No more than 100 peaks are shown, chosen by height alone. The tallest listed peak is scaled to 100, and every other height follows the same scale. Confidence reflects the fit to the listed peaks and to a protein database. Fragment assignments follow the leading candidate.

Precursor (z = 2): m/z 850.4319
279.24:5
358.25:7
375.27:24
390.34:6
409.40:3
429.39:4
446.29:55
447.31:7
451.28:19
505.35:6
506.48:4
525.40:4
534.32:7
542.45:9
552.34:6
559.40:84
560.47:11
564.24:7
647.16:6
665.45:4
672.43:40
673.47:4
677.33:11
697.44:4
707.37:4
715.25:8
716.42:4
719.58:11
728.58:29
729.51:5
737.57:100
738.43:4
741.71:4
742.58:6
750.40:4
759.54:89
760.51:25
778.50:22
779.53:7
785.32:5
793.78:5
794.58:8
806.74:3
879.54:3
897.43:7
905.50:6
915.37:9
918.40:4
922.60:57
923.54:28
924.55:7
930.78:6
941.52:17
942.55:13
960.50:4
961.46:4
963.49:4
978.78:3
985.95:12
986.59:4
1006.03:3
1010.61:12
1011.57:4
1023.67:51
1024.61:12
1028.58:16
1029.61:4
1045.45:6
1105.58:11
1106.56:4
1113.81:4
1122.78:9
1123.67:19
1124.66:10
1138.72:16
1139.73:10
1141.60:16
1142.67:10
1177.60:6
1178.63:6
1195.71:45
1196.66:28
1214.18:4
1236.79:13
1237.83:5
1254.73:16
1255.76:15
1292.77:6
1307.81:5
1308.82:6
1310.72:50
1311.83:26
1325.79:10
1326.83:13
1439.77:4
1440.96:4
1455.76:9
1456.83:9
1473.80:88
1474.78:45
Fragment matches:
358.25: y3-NH3
375.27: y3
390.34: b3
429.39: y4-NH3
446.29: y4
447.31: y4 13C
505.35: b4
534.32: a5
542.45: y5-NH3
559.40: y5
560.47: y5 13C
672.43: y6
673.47: y6 13C
677.33: b6
728.58: y13-H2O^2+
737.57: y13^2+
742.58: y7-NH3
759.54: y7
760.51: y7 13C
778.50: b7
779.53: b7 13C
905.50: y8-NH3
922.60: y8
941.52: b8
1010.61: b9-H2O
1011.57: b9-H2O 13C
1023.67: y9
1024.61: y9 13C
1028.58: b9
1029.61: b9 13C
1123.67: b10-H2O
1124.66: b10-H2O 13C
1138.72: y10
1139.73: y10 13C
1141.60: b10
1142.67: b10 13C
1177.60: y11-H2O
1178.63: y11-NH3
1195.71: y11
1196.66: y11 13C
1236.79: b11-H2O
1237.83: b11-H2O 13C
1254.73: b11
1255.76: b11 13C
1292.77: y12-H2O
1307.81: b12-H2O
1310.72: y12
1311.83: y12 13C
1325.79: b12
1439.77: b13
1440.96: b13 13C
1455.76: y13-H2O
1456.83: y13-NH3
1473.80: y13
1474.78: y13 13C
Possible peptides:
* IIYDGDTYSILANNK (prob. 99%)
Mods: none
Molecular formula: C76H118N18O26
Cleavages seen: 12 of 14
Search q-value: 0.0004
From protein: Energy-coupling factor transporter ATP-binding protein EcfA2 (ecfA2, Q601T6)
Protein positions: 236-250
Observed mass: 1698.849 Da
Stretches of unproven order: N14-K15

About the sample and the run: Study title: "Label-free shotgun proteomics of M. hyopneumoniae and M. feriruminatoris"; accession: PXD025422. The study's record names Mesomycoplasma hyopneumoniae 232 and Mycoplasma feriruminatoris. Conditions of this sample: strain: 232; material: cells; medium: Hayflick medium without glucose with 0.5% sodium pyruvate; time: 48 h growth. The proteins underwent trypsin digestion. Fragmentation by CID; spectra measured on LTQ Orbitrap Velos. Fragments were measured at unit resolution, so match them within 0.5 m/z.